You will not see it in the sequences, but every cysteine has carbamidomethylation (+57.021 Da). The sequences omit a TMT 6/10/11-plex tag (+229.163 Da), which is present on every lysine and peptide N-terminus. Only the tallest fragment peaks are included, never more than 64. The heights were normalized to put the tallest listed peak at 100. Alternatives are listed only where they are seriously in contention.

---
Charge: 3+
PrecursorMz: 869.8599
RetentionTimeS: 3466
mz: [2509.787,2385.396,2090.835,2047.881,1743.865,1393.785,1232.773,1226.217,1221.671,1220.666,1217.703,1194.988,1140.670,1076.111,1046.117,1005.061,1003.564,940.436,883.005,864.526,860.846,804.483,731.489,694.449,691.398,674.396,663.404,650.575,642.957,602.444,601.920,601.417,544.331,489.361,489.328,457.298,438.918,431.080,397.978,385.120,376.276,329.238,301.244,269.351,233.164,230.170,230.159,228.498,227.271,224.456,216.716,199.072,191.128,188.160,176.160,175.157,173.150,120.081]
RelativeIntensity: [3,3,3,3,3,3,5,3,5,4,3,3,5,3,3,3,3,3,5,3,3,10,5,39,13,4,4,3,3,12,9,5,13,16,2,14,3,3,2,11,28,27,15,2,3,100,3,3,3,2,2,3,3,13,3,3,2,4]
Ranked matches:
- VQSFLTSLDGEKLELLK (confidence 99%)
Modified residues: only the fixed ones
Monoisotopic mass: 2606.5503 Da
Precursor mass error: +2.9 ppm
Share of listed intensity explained: 69%
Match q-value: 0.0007
Ions assigned:
| m/z | ion |
|---|---|
| 376.276 | y1 |
| 489.361 | y2 |
| 602.444 | y3 |
| 731.489 | y4 |
| 601.417 | y6++ |
| 694.449 | y8++ |
| 329.238 | b1 |
| 457.298 | b2 |
| 544.331 | b3 |
| 691.398 | b4 |
| 804.483 | b5 |
| 1220.666 | b9 |
| 1003.564 | b14++ |
| 301.244 | a1 |
| 663.404 | a4 |
| 120.081 | imm F |
| 230.170 | tag ion |
| 1221.671 | b9 isotope |

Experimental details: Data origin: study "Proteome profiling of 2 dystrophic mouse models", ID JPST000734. Taxonomy: Mus musculus. Experimental condition: strain: C57BL/6 background; material: tibialis anterior muscle; health: mixed: healthy and Duchenne muscular dystrophy models; time: 80 weeks of age; multiplexed genotypes: wild type, mdx, mdx52 (3 mice each); fraction: IEF fraction 67. Protease for the digest: trypsin. Tandem mass spectra were obtained on Q Exactive by means of HCD fragmentation.